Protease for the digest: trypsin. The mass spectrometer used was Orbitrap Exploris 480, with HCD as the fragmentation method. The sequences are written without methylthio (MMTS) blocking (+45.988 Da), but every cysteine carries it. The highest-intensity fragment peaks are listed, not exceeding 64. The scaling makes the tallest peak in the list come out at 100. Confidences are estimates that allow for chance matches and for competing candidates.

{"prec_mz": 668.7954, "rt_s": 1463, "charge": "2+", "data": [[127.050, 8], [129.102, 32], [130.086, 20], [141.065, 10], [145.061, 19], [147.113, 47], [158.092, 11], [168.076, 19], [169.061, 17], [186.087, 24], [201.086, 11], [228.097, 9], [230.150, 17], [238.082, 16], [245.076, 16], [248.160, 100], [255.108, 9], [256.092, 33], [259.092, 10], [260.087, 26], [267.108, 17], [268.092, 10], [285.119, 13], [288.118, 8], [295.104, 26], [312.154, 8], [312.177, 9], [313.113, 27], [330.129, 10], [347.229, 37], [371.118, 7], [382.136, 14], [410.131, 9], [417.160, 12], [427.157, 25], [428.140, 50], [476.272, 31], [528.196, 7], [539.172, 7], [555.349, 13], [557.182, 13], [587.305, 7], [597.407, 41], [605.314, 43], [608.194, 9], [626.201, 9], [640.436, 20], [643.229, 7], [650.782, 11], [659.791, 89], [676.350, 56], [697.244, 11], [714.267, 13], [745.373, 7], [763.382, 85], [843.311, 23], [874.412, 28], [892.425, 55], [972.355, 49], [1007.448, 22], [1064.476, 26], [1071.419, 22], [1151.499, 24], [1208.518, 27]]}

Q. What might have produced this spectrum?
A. QGSGDESAEEVTK
Chance of being right: 0.99
Alternatives: none found

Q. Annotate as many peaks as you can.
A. 147.113: y1 | 248.160: y2 | 347.229: y3 | 476.272: y4 | 605.314: y5 | 676.350: y6 | 763.382: y7 | 892.425: y8 | 1007.448: y9 | 1064.476: y10 | 1151.499: y11 | 1208.518: y12 | 186.087: b2 | 129.102: y1-H2O | 130.086: y1-NH3 | 230.150: y2-H2O | 587.305: y5-H2O | 745.373: y7-H2O | 874.412: y8-H2O | 168.076: b2-H2O | 169.061: b2-NH3 | 255.108: b3-H2O | 256.092: b3-NH3 | 313.113: b4-NH3 | 427.157: b5-H2O | 428.140: b5-NH3 | 557.182: b6-NH3 | 643.229: b7-H2O | 714.267: b8-H2O | 843.311: b9-H2O | 972.355: b10-H2O | 1071.419: b11-H2O | 158.092: a2 | 659.791: precursor-H2O++ | 127.050: GS-H2O internal | 145.061: GS internal | 201.086: AE internal | 245.076: DE internal | 259.092: EE internal | 260.087: SGD internal | 288.118: ESA internal | 330.129: AEE internal | 417.160: ESAE internal

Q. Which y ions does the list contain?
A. y1, y2, y3, y4, y5, y6, y7, y8, y9, y10, y11 and y12.